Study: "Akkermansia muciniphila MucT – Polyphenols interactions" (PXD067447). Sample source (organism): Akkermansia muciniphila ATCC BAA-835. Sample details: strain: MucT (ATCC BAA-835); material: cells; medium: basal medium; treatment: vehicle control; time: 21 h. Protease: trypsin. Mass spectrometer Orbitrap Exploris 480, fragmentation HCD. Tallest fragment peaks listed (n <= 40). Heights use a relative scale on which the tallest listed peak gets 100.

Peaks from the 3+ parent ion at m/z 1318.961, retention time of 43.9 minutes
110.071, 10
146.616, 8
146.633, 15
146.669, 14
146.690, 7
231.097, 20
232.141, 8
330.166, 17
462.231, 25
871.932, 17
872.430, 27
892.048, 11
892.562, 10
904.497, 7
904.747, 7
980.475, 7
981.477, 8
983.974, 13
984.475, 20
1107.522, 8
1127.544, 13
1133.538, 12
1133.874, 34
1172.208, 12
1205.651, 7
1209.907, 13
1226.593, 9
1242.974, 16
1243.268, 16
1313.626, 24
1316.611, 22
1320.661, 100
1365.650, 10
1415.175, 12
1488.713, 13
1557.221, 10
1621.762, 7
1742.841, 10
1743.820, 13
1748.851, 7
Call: TEVIDGVEHFVVSCGITSDSHPFFTGKNQFVDTEGR
How sure: 0.90
Formula: C174H260N46O58S
Theoretical neutral mass: 3953.8530 Da
Explained intensity: 33%
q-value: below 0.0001
Source protein: 50S ribosomal protein L31 (Amuc_1430, B2UKX9)
Position in protein: 52-87
Protein's organism: Akkermansia muciniphila
Neutral mass: 3953.861 Da
Residues the ladder does not order: T1-E2, I4-H9, V12-D19, S20-H21, P22-D32, T33-E34, G35-R36
Fragment annotation: imm. H 110.07 | b2 231.10 | y2 232.14 | b3 330.17 | y4 462.23 | y15++ 871.93 | y15++ isotope 872.43 | b9 980.48 | b9 isotope 981.48 | y17++ 983.97 | y17++ isotope 984.48 | b10 1127.54 | b11 1226.59 | y15 1742.84